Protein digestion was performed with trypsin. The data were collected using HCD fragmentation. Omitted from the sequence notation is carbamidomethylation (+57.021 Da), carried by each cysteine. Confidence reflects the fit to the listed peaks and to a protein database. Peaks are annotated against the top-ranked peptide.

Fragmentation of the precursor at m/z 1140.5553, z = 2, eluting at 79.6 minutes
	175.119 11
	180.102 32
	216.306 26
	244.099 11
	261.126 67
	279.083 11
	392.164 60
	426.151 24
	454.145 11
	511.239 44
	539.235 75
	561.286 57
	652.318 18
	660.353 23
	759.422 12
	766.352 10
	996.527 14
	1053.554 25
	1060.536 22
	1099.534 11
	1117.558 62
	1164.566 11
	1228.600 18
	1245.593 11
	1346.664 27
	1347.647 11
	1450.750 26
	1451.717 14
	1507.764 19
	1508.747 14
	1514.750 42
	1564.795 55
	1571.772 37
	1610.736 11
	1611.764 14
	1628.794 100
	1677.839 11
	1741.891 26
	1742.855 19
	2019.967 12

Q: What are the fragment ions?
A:
561.286  y5
660.353  y6 +V
759.422  y7 +V
1060.536  y10 +PGM[Oxidation]
1117.558  y11 +G
1245.593  y12 +Q
1346.664  y13 +T
1514.750  y15 +PA
1571.772  y16 +G
1628.794  y17 +G
1741.891  y18 +I
2019.967  y20 +MF
261.126  b2 +IM[Oxidation]
392.164  b3 +M
539.235  b4 +F
652.318  b5 +I
766.352  b7 +GG
1053.554  y11-CH4SO
1099.534  y11-H2O
1228.600  y12-NH3
1450.750  y15-CH4SO
1507.764  y16-CH4SO
1564.795  y17-CH4SO
1611.764  y17-NH3
511.239  a4
279.083  M[Oxidation]M internal
426.151  M[Oxidation]MF internal

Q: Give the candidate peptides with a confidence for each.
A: IM[Oxidation]MFIGGPATQGPGM[Oxidation]VVGDELK
ID confidence: very high
Close rivals: none

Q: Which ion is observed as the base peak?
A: m/z: 1628.794 | Ion: y17 | Description: the last 17 residues (GGPATQGPGMVVGDELK), charge 1+